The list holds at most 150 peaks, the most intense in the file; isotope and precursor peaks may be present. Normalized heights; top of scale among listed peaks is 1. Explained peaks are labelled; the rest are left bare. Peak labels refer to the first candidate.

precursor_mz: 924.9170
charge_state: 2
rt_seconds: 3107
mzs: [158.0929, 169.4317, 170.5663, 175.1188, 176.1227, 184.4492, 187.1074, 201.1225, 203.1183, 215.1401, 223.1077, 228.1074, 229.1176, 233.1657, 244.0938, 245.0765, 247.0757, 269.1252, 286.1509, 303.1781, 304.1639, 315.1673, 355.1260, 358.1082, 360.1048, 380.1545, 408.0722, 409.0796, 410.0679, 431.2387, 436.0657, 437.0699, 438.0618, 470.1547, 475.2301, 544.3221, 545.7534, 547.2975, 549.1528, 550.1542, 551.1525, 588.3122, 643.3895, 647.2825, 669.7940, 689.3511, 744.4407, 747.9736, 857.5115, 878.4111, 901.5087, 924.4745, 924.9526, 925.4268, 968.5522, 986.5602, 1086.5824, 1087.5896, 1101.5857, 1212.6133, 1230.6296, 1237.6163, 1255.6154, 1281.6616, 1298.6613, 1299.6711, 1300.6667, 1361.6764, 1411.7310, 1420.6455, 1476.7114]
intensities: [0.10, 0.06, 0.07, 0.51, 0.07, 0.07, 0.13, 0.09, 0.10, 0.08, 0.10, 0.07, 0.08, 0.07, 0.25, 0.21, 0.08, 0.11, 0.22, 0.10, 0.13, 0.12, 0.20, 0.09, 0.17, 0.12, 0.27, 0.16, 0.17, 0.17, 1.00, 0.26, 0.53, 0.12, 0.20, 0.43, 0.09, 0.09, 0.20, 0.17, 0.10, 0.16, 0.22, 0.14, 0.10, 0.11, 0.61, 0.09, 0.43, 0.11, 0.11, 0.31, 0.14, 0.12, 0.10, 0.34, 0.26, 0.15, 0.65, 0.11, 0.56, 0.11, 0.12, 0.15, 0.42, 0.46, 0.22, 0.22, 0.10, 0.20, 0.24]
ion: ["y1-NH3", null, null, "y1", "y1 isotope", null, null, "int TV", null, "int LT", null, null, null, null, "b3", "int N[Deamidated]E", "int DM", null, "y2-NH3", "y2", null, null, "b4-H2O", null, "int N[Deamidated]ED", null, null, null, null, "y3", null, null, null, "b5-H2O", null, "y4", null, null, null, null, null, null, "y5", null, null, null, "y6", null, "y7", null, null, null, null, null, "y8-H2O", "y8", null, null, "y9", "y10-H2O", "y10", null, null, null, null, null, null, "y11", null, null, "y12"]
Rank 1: GAN[Deamidated]EDMEN[Deamidated]ELTVLQQR
Probability: 98%
Formula: C74H121N21O32S | Calculated mass: 1847.8207 Da | Mass error: -0.7 ppm | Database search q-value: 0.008 | Precursor neutral mass: 1847.819 Da

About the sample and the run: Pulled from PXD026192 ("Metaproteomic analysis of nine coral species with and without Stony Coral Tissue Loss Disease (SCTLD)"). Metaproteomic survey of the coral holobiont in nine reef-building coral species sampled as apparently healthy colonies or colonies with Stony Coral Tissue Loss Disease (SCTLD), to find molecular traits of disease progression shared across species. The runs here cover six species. The sample: organism: Pseudodiploria clivosa; material: coral nubbin (tissue with skeleton). Proteolysis was carried out with trypsin. Mass spectrometer: Orbitrap Fusion Lumos.